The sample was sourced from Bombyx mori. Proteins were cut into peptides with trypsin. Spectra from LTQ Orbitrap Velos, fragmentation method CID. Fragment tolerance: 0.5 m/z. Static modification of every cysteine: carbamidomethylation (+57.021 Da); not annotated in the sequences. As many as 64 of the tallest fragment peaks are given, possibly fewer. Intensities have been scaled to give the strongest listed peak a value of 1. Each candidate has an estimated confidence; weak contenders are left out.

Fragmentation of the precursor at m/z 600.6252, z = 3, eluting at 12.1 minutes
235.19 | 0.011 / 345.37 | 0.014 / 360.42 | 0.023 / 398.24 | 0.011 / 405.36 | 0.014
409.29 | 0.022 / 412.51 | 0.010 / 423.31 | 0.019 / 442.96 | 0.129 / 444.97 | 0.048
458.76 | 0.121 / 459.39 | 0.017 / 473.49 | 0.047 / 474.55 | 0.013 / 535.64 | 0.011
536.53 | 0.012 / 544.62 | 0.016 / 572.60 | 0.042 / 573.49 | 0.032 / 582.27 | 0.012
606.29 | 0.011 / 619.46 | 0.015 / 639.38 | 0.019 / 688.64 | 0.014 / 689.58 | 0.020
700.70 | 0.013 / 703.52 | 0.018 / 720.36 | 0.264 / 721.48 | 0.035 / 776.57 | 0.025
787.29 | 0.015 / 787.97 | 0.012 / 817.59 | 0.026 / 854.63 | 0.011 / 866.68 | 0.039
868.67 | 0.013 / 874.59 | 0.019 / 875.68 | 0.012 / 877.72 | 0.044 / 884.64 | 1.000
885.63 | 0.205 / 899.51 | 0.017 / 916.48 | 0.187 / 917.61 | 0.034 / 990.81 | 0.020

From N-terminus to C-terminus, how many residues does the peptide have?
It has 16 residues.

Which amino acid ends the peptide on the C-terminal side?
R (arginine).

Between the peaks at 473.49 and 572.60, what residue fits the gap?
With a residue mass of 99.07, valine (V) matches the gap of 99.11.

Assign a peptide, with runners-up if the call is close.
{"VCCADNPVPSQVINAR": "confident, 99%"}

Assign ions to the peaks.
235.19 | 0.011 [?] / 345.37 | 0.014 [?] / 360.42 | 0.023 [y3] / 398.24 | 0.011 [?] / 405.36 | 0.014 [?]
409.29 | 0.022 [b7 2+] / 412.51 | 0.010 [?] / 423.31 | 0.019 [?] / 442.96 | 0.129 [y8 2+] / 444.97 | 0.048 [?]
458.76 | 0.121 [b8 2+] / 459.39 | 0.017 [?] / 473.49 | 0.047 [y4] / 474.55 | 0.013 [y4 isotope] / 535.64 | 0.011 [?]
536.53 | 0.012 [?] / 544.62 | 0.016 [?] / 572.60 | 0.042 [y5] / 573.49 | 0.032 [?] / 582.27 | 0.012 [?]
606.29 | 0.011 [?] / 619.46 | 0.015 [?] / 639.38 | 0.019 [?] / 688.64 | 0.014 [?] / 689.58 | 0.020 [?]
700.70 | 0.013 [?] / 703.52 | 0.018 [?] / 720.36 | 0.264 [b6] / 721.48 | 0.035 [b6 isotope] / 776.57 | 0.025 [?]
787.29 | 0.015 [?] / 787.97 | 0.012 [?] / 817.59 | 0.026 [b7] / 854.63 | 0.011 [?] / 866.68 | 0.039 [y8-H2O]
868.67 | 0.013 [?] / 874.59 | 0.019 [?] / 875.68 | 0.012 [?] / 877.72 | 0.044 [?] / 884.64 | 1.000 [y8]
885.63 | 0.205 [y8 isotope] / 899.51 | 0.017 [?] / 916.48 | 0.187 [b8] / 917.61 | 0.034 [b8 isotope] / 990.81 | 0.020 [?]

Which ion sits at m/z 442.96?
The peak at m/z 442.96 is y8 2+: the last 8 residues (PSQVINAR), charge 2+.

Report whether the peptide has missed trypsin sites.
Zero.

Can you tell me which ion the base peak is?
m/z 884.64 is assigned as y8, that is, the last 8 residues (PSQVINAR), charge 1+.